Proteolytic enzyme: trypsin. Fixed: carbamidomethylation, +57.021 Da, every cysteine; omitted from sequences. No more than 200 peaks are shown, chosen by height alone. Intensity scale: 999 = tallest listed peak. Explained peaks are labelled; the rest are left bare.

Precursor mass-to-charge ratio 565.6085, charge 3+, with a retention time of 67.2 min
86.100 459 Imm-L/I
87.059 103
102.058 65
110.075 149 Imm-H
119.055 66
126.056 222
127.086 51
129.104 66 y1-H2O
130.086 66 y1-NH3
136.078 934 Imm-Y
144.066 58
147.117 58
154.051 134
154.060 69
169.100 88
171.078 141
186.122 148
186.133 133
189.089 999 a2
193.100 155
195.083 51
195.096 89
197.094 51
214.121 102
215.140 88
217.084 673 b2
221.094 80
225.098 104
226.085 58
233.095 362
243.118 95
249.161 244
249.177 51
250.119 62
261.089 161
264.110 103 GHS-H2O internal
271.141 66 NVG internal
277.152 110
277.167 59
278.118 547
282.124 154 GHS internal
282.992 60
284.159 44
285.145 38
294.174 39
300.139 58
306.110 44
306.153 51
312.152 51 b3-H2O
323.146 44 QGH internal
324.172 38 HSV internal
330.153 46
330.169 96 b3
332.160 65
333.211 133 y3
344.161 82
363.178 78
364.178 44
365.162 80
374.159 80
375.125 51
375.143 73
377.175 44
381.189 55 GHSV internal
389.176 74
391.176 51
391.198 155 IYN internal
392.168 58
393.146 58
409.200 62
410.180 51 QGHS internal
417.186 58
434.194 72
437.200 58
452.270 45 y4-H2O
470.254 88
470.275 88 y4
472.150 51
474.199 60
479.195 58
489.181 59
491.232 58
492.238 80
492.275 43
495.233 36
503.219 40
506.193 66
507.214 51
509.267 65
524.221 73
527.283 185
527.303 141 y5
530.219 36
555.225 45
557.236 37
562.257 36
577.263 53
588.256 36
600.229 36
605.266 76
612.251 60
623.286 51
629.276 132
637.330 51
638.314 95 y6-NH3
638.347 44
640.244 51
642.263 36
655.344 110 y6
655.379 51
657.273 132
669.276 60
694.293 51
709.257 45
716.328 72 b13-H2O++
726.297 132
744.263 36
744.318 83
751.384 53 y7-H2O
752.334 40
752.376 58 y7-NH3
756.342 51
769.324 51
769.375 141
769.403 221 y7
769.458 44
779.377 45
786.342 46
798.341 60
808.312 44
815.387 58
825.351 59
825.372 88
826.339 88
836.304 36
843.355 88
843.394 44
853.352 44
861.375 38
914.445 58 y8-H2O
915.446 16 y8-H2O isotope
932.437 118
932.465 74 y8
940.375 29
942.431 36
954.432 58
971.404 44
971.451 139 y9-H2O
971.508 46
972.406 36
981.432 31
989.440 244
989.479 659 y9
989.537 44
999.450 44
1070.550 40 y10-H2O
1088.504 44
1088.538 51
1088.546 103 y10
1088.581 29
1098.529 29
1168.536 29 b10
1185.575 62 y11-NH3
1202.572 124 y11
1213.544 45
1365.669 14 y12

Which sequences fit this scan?
SEIYNVGYNQGHSVK 99%

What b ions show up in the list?
b2, b3 and b10.